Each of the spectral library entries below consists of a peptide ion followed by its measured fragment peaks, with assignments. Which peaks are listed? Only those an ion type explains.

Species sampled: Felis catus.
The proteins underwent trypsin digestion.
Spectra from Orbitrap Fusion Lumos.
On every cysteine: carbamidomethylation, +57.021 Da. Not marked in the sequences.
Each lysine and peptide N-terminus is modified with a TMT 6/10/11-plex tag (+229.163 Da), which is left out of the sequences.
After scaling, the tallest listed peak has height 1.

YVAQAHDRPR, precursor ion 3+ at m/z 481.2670
    (101.071, 0.27) "imm Q"
    (110.071, 0.84) "imm H"
    (112.086, 0.24) "imm R-NH3"
    (158.092, 0.15) "y1-NH3"
    (175.118, 0.55) "y1"
    (214.639, 0.99) "y3++"
    (230.169, 0.68) "whole tag"
    (253.093, 0.14) "int HD"
    (254.160, 0.17) "y2-H2O"
    (255.145, 0.15) "y2-NH3"
    (272.171, 0.48) "y2"
    (332.169, 0.18) "y5-NH3++"
    (340.683, 0.23) "y5++"
    (376.201, 0.15) "y6++"
    (393.233, 0.52) "b1"
    (411.245, 0.23) "y3-NH3"
    (428.272, 0.39) "y3"
    (441.734, 0.20) "b6-NH3++"
    (464.306, 0.15) "a2"
    (475.262, 0.28) "precursor-H2O+++"
    (475.591, 1.00) "precursor-NH3+++"
    (492.301, 0.66) "b2"
    (525.284, 0.19) "y9++"
    (526.272, 0.34) "y4-NH3"
    (543.296, 0.14) "y4"
    (563.338, 0.73) "b3"
    (663.330, 0.34) "y5-NH3"
    (680.358, 0.16) "y5"
    (691.396, 0.69) "b4"
    (734.367, 0.28) "y6-NH3"
    (762.434, 0.67) "b5"
    (933.460, 0.18) "y8-NH3"
    (1014.516, 0.43) "b7"
Estimated confidence: 99%

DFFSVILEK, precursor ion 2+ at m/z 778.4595
    (120.080, 0.04) "imm F"
    (187.107, 0.02) "int SV"
    (230.170, 0.99) "whole tag"
    (300.191, 0.04) "int SVI"
    (345.197, 0.85) "b1"
    (376.275, 0.72) "y1"
    (464.270, 0.32) "a2"
    (481.245, 0.03) "int FFSV"
    (487.307, 0.05) "y2-H2O"
    (492.265, 0.61) "b2"
    (505.318, 0.51) "y2"
    (611.338, 0.30) "a3"
    (618.401, 0.74) "y3"
    (639.333, 0.60) "b3"
    (698.370, 0.13) "a4"
    (708.354, 0.20) "b4-H2O"
    (713.476, 0.03) "y4-H2O"
    (726.365, 0.94) "b4"
    (731.485, 0.73) "y4"
    (769.455, 0.20) "precursor-H2O++"
    (797.438, 0.35) "a5"
    (807.422, 0.37) "b5-H2O"
    (825.433, 1.00) "b5"
    (830.554, 0.28) "y5"
    (910.523, 0.10) "a6"
    (917.585, 0.58) "y6"
    (920.498, 0.03) "b6-H2O"
    (938.516, 0.89) "b6"
    (1023.612, 0.04) "a7"
    (1051.601, 0.48) "b7"
    (1064.654, 0.40) "y7"
    (1152.641, 0.03) "a8"
    (1180.642, 0.34) "b8"
    (1211.720, 0.34) "y8"
Estimated confidence: 99%

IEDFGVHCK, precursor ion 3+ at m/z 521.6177
    (110.071, 0.48) "imm H"
    (120.080, 0.09) "imm F"
    (230.170, 0.25) "whole tag"
    (237.134, 0.02) "int VH"
    (298.096, 0.04) "int HC"
    (315.259, 0.04) "a1"
    (337.186, 0.63) "y3++"
    (343.254, 0.07) "b1"
    (376.275, 0.31) "y1"
    (386.720, 0.04) "y4++"
    (415.231, 0.05) "y5++"
    (472.297, 0.07) "b2"
    (488.765, 0.33) "y6++"
    (514.273, 0.07) "b7++"
    (515.614, 0.06) "precursor-H2O+++"
    (536.306, 1.00) "y2"
    (546.280, 0.02) "y7++"
    (587.323, 0.58) "b3"
    (610.800, 0.05) "y8++"
    (673.364, 0.30) "y3"
    (734.391, 0.12) "b4"
    (763.415, 0.03) "a5"
    (772.431, 0.02) "y4"
    (791.412, 0.82) "b5"
    (829.454, 0.04) "y5"
    (862.485, 0.25) "a6"
    (890.480, 0.44) "b6"
    (1027.540, 0.03) "b7"
Estimated confidence: 99%

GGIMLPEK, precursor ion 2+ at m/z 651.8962
    (230.170, 0.51) "whole tag"
    (259.197, 0.03) "a1"
    (287.192, 0.09) "b1"
    (344.213, 0.17) "b2"
    (376.276, 0.45) "y1"
    (429.303, 0.20) "a3"
    (457.297, 0.36) "b3"
    (505.318, 0.04) "y2"
    (560.343, 0.10) "a4"
    (588.338, 0.83) "b4"
    (602.371, 1.00) "y3"
    (642.892, 0.07) "precursor-H2O++"
    (673.427, 0.13) "a5"
    (701.422, 0.69) "b5"
    (715.456, 0.25) "y4"
    (846.495, 0.22) "y5"
    (899.519, 0.03) "a7"
    (927.516, 0.11) "b7"
    (959.576, 0.04) "y6"
    (1016.604, 0.04) "y7"
Estimated confidence: 99%

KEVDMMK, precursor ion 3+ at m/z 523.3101
    (230.170, 0.55) "whole tag"
    (294.217, 0.12) "b1++"
    (376.275, 0.31) "y1"
    (408.272, 0.23) "b3++"
    (465.786, 1.00) "b4++"
    (507.315, 0.13) "y2"
    (517.306, 0.17) "precursor-H2O+++"
    (531.306, 0.18) "b5++"
    (596.826, 0.13) "b6++"
    (638.355, 0.49) "y3"
    (753.382, 0.16) "y4"
    (930.563, 0.12) "b4"
    (981.490, 0.13) "y6"
Estimated confidence: 95%